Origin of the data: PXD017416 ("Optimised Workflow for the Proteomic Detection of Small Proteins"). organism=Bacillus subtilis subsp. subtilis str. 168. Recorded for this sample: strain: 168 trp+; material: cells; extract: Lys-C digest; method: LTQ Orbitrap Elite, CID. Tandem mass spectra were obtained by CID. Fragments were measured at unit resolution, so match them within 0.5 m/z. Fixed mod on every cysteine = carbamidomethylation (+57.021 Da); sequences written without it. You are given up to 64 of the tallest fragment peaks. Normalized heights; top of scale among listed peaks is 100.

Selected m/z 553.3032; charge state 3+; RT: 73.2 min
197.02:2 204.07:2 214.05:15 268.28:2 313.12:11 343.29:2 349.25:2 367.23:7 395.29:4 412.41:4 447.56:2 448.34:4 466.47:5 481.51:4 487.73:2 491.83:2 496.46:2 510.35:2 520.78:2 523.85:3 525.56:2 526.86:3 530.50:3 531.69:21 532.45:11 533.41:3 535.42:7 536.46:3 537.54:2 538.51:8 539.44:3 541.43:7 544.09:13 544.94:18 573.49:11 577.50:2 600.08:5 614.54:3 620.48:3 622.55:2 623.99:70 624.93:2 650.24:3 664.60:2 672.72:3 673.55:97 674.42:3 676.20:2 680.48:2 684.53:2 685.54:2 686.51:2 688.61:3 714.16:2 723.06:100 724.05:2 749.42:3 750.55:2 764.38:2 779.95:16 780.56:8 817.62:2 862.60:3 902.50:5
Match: VNVVTVDMGEPRLTK
Match confidence: 99%
Alternative assignments: -
Mass error: +0.5 ppm | Matched intensity: 59% | Cleavages seen: 6 of 14
Fragment ions:
y(9)++	523.85
y(10)++	573.49
y(11)++	623.99
y(12)++	673.55
y(13)++	723.06
y(14)++	779.95
b(2)	214.05
b(3)	313.12